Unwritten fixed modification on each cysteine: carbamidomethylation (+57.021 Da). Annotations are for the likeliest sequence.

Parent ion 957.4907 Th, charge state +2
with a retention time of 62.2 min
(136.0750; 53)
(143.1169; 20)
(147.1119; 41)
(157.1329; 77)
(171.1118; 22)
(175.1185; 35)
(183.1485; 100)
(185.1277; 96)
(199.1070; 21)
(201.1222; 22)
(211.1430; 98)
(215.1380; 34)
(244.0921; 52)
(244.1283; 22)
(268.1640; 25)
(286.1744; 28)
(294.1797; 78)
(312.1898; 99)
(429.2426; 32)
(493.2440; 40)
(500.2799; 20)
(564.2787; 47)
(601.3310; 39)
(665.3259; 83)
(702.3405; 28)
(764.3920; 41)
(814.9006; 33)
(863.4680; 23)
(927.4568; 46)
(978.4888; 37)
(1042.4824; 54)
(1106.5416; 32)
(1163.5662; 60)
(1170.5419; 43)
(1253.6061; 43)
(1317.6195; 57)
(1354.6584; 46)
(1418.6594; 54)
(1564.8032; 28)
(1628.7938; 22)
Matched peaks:
y1 +K: 147.1119
y4 +M(ox)QA: 493.2440
y5 +A: 564.2787
y6 +T: 665.3259
y7 +V: 764.3920
y8 +Y: 927.4568
y9 +D: 1042.4824
y10 +Q: 1170.5419
y11 +F: 1317.6195
y12 +T: 1418.6594
y14 +PL: 1628.7938
y14^2: 814.9006
b2 +AL: 185.1277
b3 +T: 286.1744
y2-NH3: 201.1222
y4-CH4SO: 429.2426
y5-CH4SO: 500.2799
y6-CH4SO: 601.3310
y9-CH4SO: 978.4888
y10-CH4SO: 1106.5416
y11-CH4SO: 1253.6061
y12-CH4SO: 1354.6584
y14-CH4SO: 1564.8032
b3-H2O: 268.1640
a2: 157.1329
internal-TP-CO: 171.1118
internal-PL-CO: 183.1485
internal-TP: 199.1070
internal-PL: 211.1430
internal-LT: 215.1380
internal-QD: 244.0921
internal-LTP-H2O: 294.1797
internal-LTP: 312.1898
internal-PLTFQD: 702.3405
immonium Y: 136.0750
Call: ALTPLTFQDYVTAM(ox)QAK
Chance of being right: 0.99
PTMs: oxidation on M14
Molecular formula: C86H136N20O27S
Theoretical neutral mass: 1912.9605 Da
Explained intensity: 91%
Bonds covered: 12 of 16
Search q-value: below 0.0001
Protein match: Uncharacterized protein (PTTT1_LOCUS16749, A0A8J9STN8)
Neutral mass: 1912.967 Da
Residues whose order the peaks leave open: A1-L2, P4-L5, M14-A16

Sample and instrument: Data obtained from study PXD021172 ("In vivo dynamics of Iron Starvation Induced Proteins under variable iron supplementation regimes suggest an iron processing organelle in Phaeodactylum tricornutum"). Species: Phaeodactylum tricornutum. Conditions of this sample: material: cells. The proteins were cleaved with trypsin. MS instrument: Q Exactive Plus.